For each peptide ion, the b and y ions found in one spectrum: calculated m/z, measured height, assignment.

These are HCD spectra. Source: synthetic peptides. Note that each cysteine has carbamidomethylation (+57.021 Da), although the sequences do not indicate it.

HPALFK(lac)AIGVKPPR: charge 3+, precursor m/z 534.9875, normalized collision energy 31
175.119	362	y1
185.116	154	y3++
235.119	543	b2
249.163	143	y4++
272.172	105	y2
298.698	4	y5++
306.156	17	b3
327.208	275	y6++
369.224	999	y3
383.716	431	b6++
419.235	221	b7++
419.240	221	b4
497.319	475	y4
519.327	71	y9++
553.821	6	b10++
592.861	109	y10++
596.388	106	y5
649.403	366	y11++
653.409	979	y6
684.922	271	y12++
714.922	33	b13++
733.448	628	y13++
766.425	141	b6
766.493	386	y7
837.462	201	b7
837.531	237	y8
950.546	43	b8
1007.567	38	b9
1037.647	119	y9
1106.636	39	b10
1184.715	52	y10
1368.836	8	y12

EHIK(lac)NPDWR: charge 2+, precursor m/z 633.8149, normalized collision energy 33
175.119	147	y1
267.109	551	b2
361.198	999	y2
380.193	237	b3
476.225	19	y3
569.294	93	y8++
573.278	170	y4
580.309	52	b4
687.321	275	y5
694.352	47	b5
887.437	520	y6
906.432	38	b7
1000.521	527	y7

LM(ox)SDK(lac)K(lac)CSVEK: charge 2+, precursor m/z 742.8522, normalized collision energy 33
147.113	533	y1
261.127	999	b2
276.155	531	y2
348.159	223	b3
375.224	222	y3
432.213	56	b6++
462.256	588	y4
463.186	183	b4
663.302	79	b5
863.418	69	b6

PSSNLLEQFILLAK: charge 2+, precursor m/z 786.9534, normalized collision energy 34
147.113	557	y1
185.092	467	b2
218.150	999	y2
272.124	213	b3
331.234	687	y3
386.167	696	b4
444.318	618	y4
499.251	606	b5
557.402	207	y5
612.335	201	b6
704.471	250	y6
741.378	144	b7
832.529	350	y7
869.436	311	b8
961.572	849	y8
1016.505	240	b9
1074.656	915	y9
1129.589	206	b10
1187.740	245	y10
1242.673	150	b11
1301.783	83	y11
1388.815	245	y12
1475.847	257	y13

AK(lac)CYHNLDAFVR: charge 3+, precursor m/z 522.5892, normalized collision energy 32
175.119	960	y1
272.160	629	b2
274.187	85	y2
304.164	250	y5++
366.660	34	b5++
421.256	340	y3
486.257	999	y8++
492.293	921	y4
537.737	5	b8++
567.788	124	y9++
607.320	829	y5
720.404	347	y6
834.447	683	y7
971.506	196	y8
1134.569	51	y9

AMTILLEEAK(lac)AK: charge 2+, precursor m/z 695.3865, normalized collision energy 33
147.113	536	y1
203.085	416	b2
218.150	130	y2
304.133	525	b3
417.217	182	b4
418.266	858	y3
489.303	277	y4
530.301	82	b5
618.346	224	y5
747.388	681	y6
860.472	882	y7
973.556	999	y8
1086.641	202	y9
1187.688	176	y10

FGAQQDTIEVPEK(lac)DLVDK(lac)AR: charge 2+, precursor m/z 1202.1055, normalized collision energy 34
175.119	233	y1
205.097	55	b2
246.156	42	y2
276.134	66	b3
404.193	126	b4
446.272	285	y3
532.251	45	b5
561.299	79	y4
647.278	79	b6
773.452	146	y6
861.410	38	b8
888.479	50	y7
1088.595	48	y8
1314.690	999	y10
1413.758	150	y11
1542.801	200	y12
1756.933	43	y14
1871.960	49	y15

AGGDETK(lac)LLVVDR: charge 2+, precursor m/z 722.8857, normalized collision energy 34
129.066	95	b2
175.119	669	y1
186.087	92	b3
290.146	274	y2
301.114	208	b4
389.214	608	y3
430.157	76	b5
488.283	711	y4
531.205	34	b6
601.367	926	y5
714.451	999	y6
731.321	69	b7
844.405	48	b8
914.567	707	y7
1015.615	506	y8
1144.657	240	y9
1259.684	54	y10
1316.706	62	y11
1373.727	29	y12

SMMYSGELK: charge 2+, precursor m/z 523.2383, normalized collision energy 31
147.113	904	y1
219.080	640	b2
260.197	383	y2
350.120	83	b3
389.239	43	y3
414.202	34	y7++
446.261	289	y4
533.293	440	y5
600.216	21	b5
696.356	598	y6
827.397	999	y7

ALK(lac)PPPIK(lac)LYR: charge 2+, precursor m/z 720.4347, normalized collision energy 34
175.119	18	y1
185.128	52	b2
338.182	9	y2
385.245	169	b3
431.263	53	y6++
451.266	11	y3
479.790	287	y7++
528.316	223	y8++
628.374	13	y9++
651.382	17	y4
764.466	10	y5
861.519	145	y6
958.572	234	y7
1055.625	999	y8
1255.741	21	y9

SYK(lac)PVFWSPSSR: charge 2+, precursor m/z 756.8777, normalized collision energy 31
175.119	201	y1
251.103	76	b2
262.151	22	y2
349.183	12	y3
446.236	104	y4
451.219	432	b3
531.772	49	y9++
533.268	145	y5
534.263	24	b8++
548.271	13	b4
631.830	100	y10++
647.340	3	b5
719.347	168	y6
866.416	274	y7
965.484	92	y8
980.488	21	b7
1062.537	999	y9
1262.653	2	y10